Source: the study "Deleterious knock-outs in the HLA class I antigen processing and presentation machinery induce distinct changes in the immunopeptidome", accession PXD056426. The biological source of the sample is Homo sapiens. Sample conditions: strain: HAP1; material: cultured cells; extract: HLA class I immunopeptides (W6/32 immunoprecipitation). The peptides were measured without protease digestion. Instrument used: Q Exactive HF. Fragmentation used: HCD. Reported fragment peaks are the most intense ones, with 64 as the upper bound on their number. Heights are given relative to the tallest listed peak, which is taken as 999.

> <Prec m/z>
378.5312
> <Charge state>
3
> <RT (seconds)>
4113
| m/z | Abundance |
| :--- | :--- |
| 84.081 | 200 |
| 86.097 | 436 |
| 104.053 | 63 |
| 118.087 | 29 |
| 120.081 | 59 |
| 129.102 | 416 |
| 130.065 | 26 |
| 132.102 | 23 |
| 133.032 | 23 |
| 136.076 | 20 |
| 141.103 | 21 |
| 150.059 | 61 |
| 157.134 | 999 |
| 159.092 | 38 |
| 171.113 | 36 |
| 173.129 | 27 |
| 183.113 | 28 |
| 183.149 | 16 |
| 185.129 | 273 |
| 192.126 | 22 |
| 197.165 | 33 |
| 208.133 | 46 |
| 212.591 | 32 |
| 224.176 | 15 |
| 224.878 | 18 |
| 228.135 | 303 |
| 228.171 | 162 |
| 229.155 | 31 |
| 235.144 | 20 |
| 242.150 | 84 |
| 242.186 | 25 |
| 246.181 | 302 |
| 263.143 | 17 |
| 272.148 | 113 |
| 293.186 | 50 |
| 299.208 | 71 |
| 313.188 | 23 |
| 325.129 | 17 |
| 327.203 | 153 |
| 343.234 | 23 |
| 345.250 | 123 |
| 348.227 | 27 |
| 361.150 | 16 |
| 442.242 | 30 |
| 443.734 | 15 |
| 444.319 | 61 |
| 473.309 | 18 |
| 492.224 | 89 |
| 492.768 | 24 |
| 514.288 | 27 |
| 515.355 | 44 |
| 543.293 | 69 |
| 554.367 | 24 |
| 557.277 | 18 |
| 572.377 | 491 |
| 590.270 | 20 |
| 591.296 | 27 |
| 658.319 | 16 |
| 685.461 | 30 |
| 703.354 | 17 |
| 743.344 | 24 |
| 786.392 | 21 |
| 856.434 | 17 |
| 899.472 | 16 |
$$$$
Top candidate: KLWDVREGM (strong, 95%)
Bonds covered: 4 of 8
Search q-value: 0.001
Ions assigned:
86.097: L/I immonium
84.081: K-NH3 immonium
272.148: b4(2+)
492.224: y4
543.293: b4
104.053: M immonium
150.059: y1
159.092: W immonium
591.296: y5
242.186: b2
492.768: b8(2+)
263.143: b4-H2O(2+)
224.176: b2-H2O